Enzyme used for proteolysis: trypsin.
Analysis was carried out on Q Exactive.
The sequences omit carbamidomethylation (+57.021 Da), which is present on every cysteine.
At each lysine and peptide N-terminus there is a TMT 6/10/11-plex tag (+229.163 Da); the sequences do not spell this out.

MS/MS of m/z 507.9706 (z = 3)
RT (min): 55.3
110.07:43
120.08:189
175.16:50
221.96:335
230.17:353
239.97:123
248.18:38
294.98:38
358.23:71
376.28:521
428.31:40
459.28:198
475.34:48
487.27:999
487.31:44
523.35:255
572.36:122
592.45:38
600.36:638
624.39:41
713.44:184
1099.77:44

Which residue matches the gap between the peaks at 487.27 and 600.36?
With a residue mass of 113.08, leucine or isoleucine (L/I) matches the gap of 113.09.

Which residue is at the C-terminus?
Lysine [K].

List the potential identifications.
GAEILANTFK
Confidence: 0.99
Lower-ranked matches: none found

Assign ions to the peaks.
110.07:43 unknown
120.08:189 immonium F
175.16:50 unknown
221.96:335 unknown
230.17:353 cleaved tag
239.97:123 unknown
248.18:38 unknown
294.98:38 unknown
358.23:71 b(2)
376.28:521 y(1)
428.31:40 unknown
459.28:198 a(3)
475.34:48 unknown
487.27:999 b(3)
487.31:44 unknown
523.35:255 y(2)
572.36:122 a(4)
592.45:38 unknown
600.36:638 b(4)
624.39:41 y(3)
713.44:184 b(5)
1099.77:44 unknown

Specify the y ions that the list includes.
y1, y2 and y3.